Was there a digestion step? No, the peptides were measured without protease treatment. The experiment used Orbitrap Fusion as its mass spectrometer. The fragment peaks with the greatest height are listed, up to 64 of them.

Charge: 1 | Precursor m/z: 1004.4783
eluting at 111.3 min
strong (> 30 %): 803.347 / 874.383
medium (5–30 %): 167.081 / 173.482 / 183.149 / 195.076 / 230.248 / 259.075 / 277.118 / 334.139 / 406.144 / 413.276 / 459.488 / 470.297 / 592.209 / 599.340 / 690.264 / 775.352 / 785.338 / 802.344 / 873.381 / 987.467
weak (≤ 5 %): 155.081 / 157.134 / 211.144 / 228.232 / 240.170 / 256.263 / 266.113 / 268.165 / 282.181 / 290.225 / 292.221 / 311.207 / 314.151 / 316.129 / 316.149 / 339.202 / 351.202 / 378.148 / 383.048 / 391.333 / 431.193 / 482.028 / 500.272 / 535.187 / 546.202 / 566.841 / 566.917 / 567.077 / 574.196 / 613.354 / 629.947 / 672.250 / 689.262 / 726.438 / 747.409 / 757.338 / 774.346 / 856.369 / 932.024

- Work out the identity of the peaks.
  b2-CH4SO (195.076); b2 (259.075); internal-GPL (268.165); internal-PLA (282.181); internal-FEG-H2O (316.129); internal-FEG (334.139); internal-GPLA (339.202); a3 (378.148); b3 (406.144); y4 (413.276); internal-FEGP (431.193); y5 (470.297); b4 (535.187); b5-H2O (574.196); b5 (592.209); y6 (599.340); b6 (689.262); a7 (774.346); b7 (802.344); b8 (873.381)

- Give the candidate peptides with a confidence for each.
  [Gln->pyro-Glu]-QM[Oxidation]FEGPLAL
Est. probability: 99%